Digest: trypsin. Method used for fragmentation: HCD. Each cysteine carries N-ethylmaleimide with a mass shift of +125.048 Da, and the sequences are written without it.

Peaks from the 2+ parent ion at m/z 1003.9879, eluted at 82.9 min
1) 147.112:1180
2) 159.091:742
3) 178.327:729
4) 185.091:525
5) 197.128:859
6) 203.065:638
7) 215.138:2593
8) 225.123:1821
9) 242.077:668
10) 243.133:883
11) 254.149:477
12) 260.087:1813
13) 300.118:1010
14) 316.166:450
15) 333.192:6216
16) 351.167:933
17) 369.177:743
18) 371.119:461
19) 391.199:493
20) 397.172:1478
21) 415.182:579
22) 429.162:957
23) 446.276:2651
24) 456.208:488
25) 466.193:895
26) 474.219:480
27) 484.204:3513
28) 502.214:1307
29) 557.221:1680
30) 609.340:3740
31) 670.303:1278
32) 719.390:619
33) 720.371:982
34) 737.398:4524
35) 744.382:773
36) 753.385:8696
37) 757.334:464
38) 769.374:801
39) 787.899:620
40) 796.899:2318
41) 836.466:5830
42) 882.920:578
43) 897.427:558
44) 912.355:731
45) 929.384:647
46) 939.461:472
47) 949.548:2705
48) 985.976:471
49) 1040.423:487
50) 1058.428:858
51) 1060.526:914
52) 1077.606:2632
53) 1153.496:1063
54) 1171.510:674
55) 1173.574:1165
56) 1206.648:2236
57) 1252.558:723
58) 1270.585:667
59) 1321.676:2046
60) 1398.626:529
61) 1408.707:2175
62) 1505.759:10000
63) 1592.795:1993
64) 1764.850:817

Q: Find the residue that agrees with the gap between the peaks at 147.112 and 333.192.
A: The gap amounts to 186.080; the matching residue is tryptophan (W) at residue mass 186.079.

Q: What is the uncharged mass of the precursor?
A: In daltons, 2005.961, from (m/z − 1.00728) × 2.

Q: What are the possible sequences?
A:
  ELGDSPSDEQIVQYIWK, confident

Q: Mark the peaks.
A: {"147.112": "y1", "159.091": "imm(W)", "185.091": "int(SP)", "203.065": "int(DS)", "215.138": "a2", "225.123": "b2-H2O", "242.077": "int(GDS-H2O)", "243.133": "b2", "260.087": "int(GDS)", "300.118": "int(DSP)", "316.166": "y2-NH3", "333.192": "y2", "391.199": "int(VQY)", "397.172": "b4-H2O", "415.182": "b4", "429.162": "int(PSDE)", "446.276": "y3", "474.219": "a5", "484.204": "b5-H2O", "502.214": "b5", "557.221": "int(PSDEQ)", "609.340": "y4", "670.303": "int(PSDEQI)", "720.371": "y5-NH3", "737.398": "y5", "744.382": "y12-H2O 2+", "753.385": "y12 2+", "787.899": "y13-H2O 2+", "796.899": "y13 2+", "836.466": "y6", "882.920": "y15 2+", "912.355": "b9-H2O", "939.461": "y16 2+", "949.548": "y7", "1040.423": "b10-H2O", "1058.428": "b10", "1077.606": "y8", "1153.496": "b11-H2O", "1171.510": "b11", "1206.648": "y9", "1252.558": "b12-H2O", "1270.585": "b12", "1321.676": "y10", "1398.626": "b13", "1408.707": "y11", "1505.759": "y12", "1592.795": "y13", "1764.850": "y15"}

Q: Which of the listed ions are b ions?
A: b2, b4, b5, b10, b11, b12 and b13.

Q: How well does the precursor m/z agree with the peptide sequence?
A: m/z calculated: 1003.9889. Resulting error: -1.0 ppm.